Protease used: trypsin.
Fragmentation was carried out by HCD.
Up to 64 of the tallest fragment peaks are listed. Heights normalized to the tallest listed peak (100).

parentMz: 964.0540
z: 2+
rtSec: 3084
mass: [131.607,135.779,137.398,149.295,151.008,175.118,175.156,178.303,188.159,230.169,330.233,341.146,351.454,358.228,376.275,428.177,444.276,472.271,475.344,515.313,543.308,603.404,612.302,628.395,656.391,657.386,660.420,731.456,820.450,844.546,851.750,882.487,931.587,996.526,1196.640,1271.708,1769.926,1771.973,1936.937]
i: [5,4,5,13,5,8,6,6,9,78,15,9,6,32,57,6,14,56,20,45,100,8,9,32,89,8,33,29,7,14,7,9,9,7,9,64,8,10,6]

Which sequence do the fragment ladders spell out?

The precursor is at m/z 964.0540, its charge is 2+, and its neutral mass is 1926.093 Da.

From the C-terminus, the y series, with water plus one proton (19.018) as its origin:
y1 376.275: +357.257 = K(+229.16)
y2 475.344: +99.069 = V
y3 603.404: +128.060 = Q
y4 660.420: +57.016 = G
y5 731.456: +71.036 = A
y6 844.546: +113.090 = L/I
y7 931.587: +87.041 = S
y? 1271.708: +340.121 = an unassigned stretch
Final y -> MH+: 655.39 = an unassigned stretch

b series from the N-terminal end, starting value H+ (1.007):
b1 358.228: +357.221 = Q with the terminal +229.16
b2 472.271: +114.043 = N
b3 543.308: +71.037 = A
b4 656.391: +113.083 = L/I
b6 882.487: +226.096 = a gap, perhaps E + P
b7 996.526: +114.039 = N
b9 1196.640: +200.114 = a gap, perhaps L/I + S, or T + V

So far the sequence reads [+229.1629]-QNAL[gap 226.096]NSLAGQVK[+229.1629], with masses in place of the unread parts. L is written for L/I.

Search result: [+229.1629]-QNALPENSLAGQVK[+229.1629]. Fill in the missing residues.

Gap 226.096 -> PE (226.095)
The whole peptide comes to 1926.094 Da, against 1926.093 measured.

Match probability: 99%
Fragment annotation: 230.17: tag ion; 330.23: a1; 341.15: internal-PEN; 358.23: b1; 376.28: y1; 428.18: internal-PENS; 444.28: a2; 472.27: b2; 475.34: y2; 515.31: a3; 543.31: b3; 603.40: y3; 612.30: internal-PENSLA; 628.40: a4; 656.39: b4; 660.42: y4; 731.46: y5; 844.55: y6; 882.49: b6; 931.59: y7; 996.53: b7; 1196.64: b9; 1271.71: y10